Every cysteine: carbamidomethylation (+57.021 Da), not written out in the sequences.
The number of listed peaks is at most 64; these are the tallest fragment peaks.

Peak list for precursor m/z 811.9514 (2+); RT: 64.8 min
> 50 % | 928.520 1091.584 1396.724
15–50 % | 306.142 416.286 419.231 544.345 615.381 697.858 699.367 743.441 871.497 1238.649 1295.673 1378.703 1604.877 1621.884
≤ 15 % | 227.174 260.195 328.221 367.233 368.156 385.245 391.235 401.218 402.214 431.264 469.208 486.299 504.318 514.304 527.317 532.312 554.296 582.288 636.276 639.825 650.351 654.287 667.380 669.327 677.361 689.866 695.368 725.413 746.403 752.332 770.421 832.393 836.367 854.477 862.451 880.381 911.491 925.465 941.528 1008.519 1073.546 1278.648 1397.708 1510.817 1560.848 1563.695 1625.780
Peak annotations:
* 227.174 = b2
* 260.195 = y2
* 306.142 = internal TGF
* 328.221 = b3
* 367.233 = b4-18
* 385.245 = b4
* 416.286 = y4
* 419.231 = internal LTGF
* 469.208 = internal TGFY
* 504.318 = a5
* 514.304 = b5-18
* 527.317 = y5-17
* 532.312 = b5
* 544.345 = y5
* 615.381 = y6
* 639.825 = y12-17(2+)
* 667.380 = a6
* 677.361 = b6-18
* 689.866 = y13-18(2+)
* 695.368 = b6
* 743.441 = y7
* 746.403 = y14-18(2+)
* 854.477 = y8-17
* 862.451 = b8-18
* 871.497 = y8
* 911.491 = y9-17
* 928.520 = y9
* 1008.519 = b9
* 1091.584 = y10
* 1238.649 = y11
* 1278.648 = y12-17
* 1295.673 = y12
* 1378.703 = y13-18
* 1396.724 = y13
Interpretation: LLTGFYGQQAQGVLK
Chance of being right: 99%
Next best: none found
Chemical formula: C75H119N19O21 | Monoisotopic mass: 1621.8828 Da | Matched intensity: 71%

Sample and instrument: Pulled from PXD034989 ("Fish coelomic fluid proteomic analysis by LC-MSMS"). Protease used: trypsin. The experiment used timsTOF Pro as its mass spectrometer.